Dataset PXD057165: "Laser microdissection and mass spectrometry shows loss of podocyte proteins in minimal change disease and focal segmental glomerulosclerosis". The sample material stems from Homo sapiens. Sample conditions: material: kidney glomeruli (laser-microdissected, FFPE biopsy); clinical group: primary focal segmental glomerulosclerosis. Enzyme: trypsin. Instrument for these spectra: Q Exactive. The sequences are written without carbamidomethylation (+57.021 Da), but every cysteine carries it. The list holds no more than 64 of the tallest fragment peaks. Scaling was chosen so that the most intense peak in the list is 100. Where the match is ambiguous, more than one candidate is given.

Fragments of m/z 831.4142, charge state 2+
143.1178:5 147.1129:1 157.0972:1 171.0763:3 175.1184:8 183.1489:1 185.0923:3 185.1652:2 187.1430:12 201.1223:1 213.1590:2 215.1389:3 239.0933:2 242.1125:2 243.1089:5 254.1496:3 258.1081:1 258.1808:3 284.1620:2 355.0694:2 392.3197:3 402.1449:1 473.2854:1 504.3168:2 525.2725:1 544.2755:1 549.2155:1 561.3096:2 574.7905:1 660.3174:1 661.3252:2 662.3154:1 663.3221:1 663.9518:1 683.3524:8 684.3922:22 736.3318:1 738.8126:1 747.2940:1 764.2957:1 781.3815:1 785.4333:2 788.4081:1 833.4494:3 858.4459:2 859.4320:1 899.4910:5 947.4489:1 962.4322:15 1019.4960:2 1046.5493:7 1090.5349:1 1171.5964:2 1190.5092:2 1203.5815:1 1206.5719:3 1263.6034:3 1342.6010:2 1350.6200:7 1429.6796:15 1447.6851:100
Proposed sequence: TLPSGCFNTPSIEK(me)P [85%]
Calculated mass: 1660.8131 Da
Error: +0.5 ppm
Explained intensity: 60%
Source protein: Laminin subunit gamma-1 (LAMC1, P11047)
Fragment matches: y2 (258.1808) | y6 (684.3922) | y7 (785.4333) | y9 (1046.5493) | y10 (1206.5719) | y11 (1263.6034) | y13 (1447.6851) | b2 (215.1389) | y13-H2O (1429.6796) | a2 (187.1430) | internal PS-CO (157.0972) | internal PS (185.0923) | internal SI (201.1223) | internal PSG (242.1125) | internal PSGC (402.1449) | internal PSGCF (549.2155)